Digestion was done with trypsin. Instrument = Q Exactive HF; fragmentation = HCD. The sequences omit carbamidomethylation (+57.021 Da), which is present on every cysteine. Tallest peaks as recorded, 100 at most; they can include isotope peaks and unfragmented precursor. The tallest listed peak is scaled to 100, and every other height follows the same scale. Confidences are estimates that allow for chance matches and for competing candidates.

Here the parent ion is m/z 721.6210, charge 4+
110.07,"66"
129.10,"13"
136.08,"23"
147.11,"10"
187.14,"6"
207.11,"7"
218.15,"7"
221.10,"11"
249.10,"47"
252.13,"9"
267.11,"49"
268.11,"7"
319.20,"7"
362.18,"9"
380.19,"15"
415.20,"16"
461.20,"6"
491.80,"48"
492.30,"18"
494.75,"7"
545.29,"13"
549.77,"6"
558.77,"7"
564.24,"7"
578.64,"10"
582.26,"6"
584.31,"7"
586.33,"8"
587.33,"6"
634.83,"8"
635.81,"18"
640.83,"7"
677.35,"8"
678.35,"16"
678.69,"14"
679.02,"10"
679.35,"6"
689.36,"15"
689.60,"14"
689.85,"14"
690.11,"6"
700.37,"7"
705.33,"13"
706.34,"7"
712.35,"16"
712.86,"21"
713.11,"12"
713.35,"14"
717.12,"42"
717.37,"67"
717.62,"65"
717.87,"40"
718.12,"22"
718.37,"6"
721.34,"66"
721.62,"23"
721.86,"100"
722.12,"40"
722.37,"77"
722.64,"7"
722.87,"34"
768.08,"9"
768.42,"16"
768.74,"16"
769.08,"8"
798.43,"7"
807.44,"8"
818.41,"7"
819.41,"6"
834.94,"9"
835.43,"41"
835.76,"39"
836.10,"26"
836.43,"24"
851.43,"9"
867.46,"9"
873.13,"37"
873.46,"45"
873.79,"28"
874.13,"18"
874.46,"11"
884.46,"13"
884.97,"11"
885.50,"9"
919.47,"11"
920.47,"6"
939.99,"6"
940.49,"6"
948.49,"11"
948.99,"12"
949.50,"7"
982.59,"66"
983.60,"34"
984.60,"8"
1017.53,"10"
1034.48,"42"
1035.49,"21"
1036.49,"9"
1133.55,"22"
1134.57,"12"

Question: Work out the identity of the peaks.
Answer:
mz,ion
147.11,y1 +K
218.15,y2 +A
319.20,y3 +T
545.29,y5 +PE
705.33,y6 +C
818.41,y7 +I
919.47,y8 +T
1034.48,y9 +D
1133.55,y10 +V
635.81,y11 2+ +H
834.94,y15 2+
884.46,y16 2+ +V
948.49,y17 2+ +Q
678.35,y18 3+ +H
768.08,y21 3+ +LGV
835.43,y23 3+ +SD
873.13,y24 3+ +I
267.11,b2 +EH
380.19,b3 +I
582.26,b5 +SD
851.43,b8 +LGV
494.75,b9 2+ +H
558.77,b10 2+ +Q
700.37,b13 2+ +VAL
807.44,b15 2+ +LT
584.31,b16 3+ +H
689.36,b19 3+ +VDT
129.10,y1-H2O
939.99,y17-NH3 2+
249.10,b2-H2O
362.18,b3-H2O
564.24,b5-H2O
549.77,b10-H2O 2+
634.83,b12-H2O 2+
798.43,b15-H2O 2+
867.46,b16-NH3 2+
717.12,prec-H2O 4+
717.37,prec-NH3 4+
721.62,prec 4+
110.07,immonium H
268.11,b2 isotope
678.69,y18 3+ isotope
717.62,prec-NH3 4+ isotope
717.87,prec-NH3 4+ 2nd isotope
718.12,prec-NH3 4+ 3rd isotope
819.41,y7 isotope
835.76,y23 3+ isotope
836.10,y23 3+ 2nd isotope
836.43,y23 3+ 3rd isotope
873.46,y24 3+ isotope
873.79,y24 3+ 2nd isotope
874.13,y24 3+ 3rd isotope
884.97,y16 2+ isotope
920.47,y8 isotope
940.49,y17-NH3 2+ isotope
948.99,y17 2+ isotope
949.50,y17 2+ 2nd isotope
1035.49,y9 isotope
1036.49,y9 2nd isotope
1134.57,y10 isotope

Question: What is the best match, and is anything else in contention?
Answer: EHISDLGVHQVALLTHVDTICPETAK
ID confidence: 99%
Alternative assignments: nothing close

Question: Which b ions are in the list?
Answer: b2, b3, b5, b8, b9, b10, b13, b15, b16 and b19.

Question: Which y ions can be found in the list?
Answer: y1, y2, y3, y5, y6, y7, y8, y9, y10, y11, y15, y16, y17, y18, y21, y23 and y24.

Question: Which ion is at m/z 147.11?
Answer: The peak at m/z 147.11 is assigned to y1, which represents the last residue (K), charge 1+.

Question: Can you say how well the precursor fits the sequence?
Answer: The calculated m/z is 721.6222, so the error is -1.6 ppm.